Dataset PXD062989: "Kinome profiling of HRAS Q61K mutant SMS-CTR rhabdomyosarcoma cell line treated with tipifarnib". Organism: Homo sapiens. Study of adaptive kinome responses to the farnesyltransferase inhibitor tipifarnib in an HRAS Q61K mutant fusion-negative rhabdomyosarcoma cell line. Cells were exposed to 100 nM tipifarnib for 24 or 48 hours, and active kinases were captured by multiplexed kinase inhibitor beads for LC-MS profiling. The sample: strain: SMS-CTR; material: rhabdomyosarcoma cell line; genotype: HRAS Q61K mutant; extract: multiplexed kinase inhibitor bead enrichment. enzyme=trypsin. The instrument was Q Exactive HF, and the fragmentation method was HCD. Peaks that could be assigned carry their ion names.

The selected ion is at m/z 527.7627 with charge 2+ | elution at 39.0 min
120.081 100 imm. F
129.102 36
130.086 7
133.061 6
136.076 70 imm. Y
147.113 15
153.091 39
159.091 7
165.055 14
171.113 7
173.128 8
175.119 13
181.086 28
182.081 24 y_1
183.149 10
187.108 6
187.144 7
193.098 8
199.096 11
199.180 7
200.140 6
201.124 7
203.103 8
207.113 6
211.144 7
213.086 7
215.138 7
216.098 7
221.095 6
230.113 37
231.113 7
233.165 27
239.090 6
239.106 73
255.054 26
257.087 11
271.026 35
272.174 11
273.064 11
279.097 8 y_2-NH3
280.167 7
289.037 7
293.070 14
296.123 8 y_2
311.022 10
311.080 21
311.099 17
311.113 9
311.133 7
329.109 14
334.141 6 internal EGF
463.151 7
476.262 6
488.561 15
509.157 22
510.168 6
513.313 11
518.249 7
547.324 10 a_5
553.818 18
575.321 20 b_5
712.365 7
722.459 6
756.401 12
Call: KEGFIPSNY
Confidence: 65%
Competing matches: something unlisted (prob. 35%)